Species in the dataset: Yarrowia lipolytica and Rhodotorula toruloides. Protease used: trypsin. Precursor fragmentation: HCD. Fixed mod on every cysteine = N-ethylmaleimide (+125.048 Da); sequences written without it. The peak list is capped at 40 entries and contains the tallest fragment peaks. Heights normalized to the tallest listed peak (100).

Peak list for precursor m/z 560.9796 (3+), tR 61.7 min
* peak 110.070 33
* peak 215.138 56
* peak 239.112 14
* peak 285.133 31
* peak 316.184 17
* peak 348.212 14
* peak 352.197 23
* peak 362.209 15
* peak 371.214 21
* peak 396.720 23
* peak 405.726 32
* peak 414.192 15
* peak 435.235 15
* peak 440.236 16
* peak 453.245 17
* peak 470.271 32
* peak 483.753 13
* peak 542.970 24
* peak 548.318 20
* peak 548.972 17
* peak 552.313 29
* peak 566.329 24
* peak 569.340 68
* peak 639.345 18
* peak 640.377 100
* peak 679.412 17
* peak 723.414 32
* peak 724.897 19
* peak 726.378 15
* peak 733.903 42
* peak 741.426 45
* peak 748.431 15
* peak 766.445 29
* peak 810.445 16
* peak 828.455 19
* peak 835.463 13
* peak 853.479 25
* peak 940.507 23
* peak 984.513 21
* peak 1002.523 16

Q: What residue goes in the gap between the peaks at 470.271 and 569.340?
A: Peak-to-peak difference 99.069; matches valine (V), residue mass 99.068.

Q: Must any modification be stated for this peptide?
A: No modification to report.

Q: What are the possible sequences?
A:
  DRVVVATSSSLLHTPV: 0.99

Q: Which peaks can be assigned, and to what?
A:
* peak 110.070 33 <H immonium>
* peak 215.138 56 <y2>
* peak 239.112 14 <int HT>
* peak 285.133 31 <n/a>
* peak 316.184 17 <y3>
* peak 348.212 14 <n/a>
* peak 352.197 23 <int LHT>
* peak 362.209 15 <b7-18(2+)>
* peak 371.214 21 <b7(2+)>
* peak 396.720 23 <n/a>
* peak 405.726 32 <b8-18(2+)>
* peak 414.192 15 <n/a>
* peak 435.235 15 <y4-18>
* peak 440.236 16 <n/a>
* peak 453.245 17 <y4>
* peak 470.271 32 <b4>
* peak 483.753 13 <n/a>
* peak 542.970 24 <n/a>
* peak 548.318 20 <y5-18>
* peak 548.972 17 <n/a>
* peak 552.313 29 <b5-17>
* peak 566.329 24 <y5>
* peak 569.340 68 <b5>
* peak 639.345 18 <n/a>
* peak 640.377 100 <b6>
* peak 679.412 17 <y6>
* peak 723.414 32 <b7-18>
* peak 724.897 19 <b14-18(2+)>
* peak 726.378 15 <n/a>
* peak 733.903 42 <b14(2+)>
* peak 741.426 45 <b7>
* peak 748.431 15 <y7-18>
* peak 766.445 29 <y7>
* peak 810.445 16 <b8-18>
* peak 828.455 19 <b8>
* peak 835.463 13 <y8-18>
* peak 853.479 25 <y8>
* peak 940.507 23 <y9>
* peak 984.513 21 <b10-18>
* peak 1002.523 16 <b10>